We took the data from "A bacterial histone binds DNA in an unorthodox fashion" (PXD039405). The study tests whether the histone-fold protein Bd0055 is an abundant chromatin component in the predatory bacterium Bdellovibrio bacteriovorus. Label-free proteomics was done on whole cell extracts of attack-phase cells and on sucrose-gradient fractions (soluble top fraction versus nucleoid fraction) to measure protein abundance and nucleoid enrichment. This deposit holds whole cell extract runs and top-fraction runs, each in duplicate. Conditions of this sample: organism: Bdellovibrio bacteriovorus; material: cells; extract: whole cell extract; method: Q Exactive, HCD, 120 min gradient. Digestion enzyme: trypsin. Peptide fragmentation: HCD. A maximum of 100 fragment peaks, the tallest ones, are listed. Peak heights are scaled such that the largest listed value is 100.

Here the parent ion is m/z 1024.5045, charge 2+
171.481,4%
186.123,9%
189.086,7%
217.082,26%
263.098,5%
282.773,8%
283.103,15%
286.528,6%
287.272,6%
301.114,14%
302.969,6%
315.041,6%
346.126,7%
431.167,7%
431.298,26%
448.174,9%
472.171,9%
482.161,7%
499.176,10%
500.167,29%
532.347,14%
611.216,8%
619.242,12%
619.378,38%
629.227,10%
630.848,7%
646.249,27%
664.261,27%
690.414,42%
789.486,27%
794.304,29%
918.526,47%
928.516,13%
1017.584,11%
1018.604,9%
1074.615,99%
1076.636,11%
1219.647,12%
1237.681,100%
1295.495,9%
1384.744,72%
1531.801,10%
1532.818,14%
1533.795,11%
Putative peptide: SEEGNFFYGVEVASTK(+57.02)VK, probability 60%; else SEEGNFFYGVEVASTKVK(+57.02), probability 10%
Precursor neutral mass: 2046.994 Da
Identified fragments under the best match: 189.086 -> a2, 217.082 -> b2, 283.103 -> int EGN-18, 301.114 -> int EGN, 346.126 -> b3, 431.298 -> y3, 499.176 -> b5-18, 500.167 -> b5-17, 532.347 -> y4, 619.378 -> y5, 646.249 -> b6-18, 664.261 -> b6, 690.414 -> y6, 789.486 -> y7, 794.304 -> b7-17, 918.526 -> y8, 1017.584 -> y9, 1074.615 -> y10, 1237.681 -> y11, 1384.744 -> y12, 1531.801 -> y13, 1532.818 -> y13 13C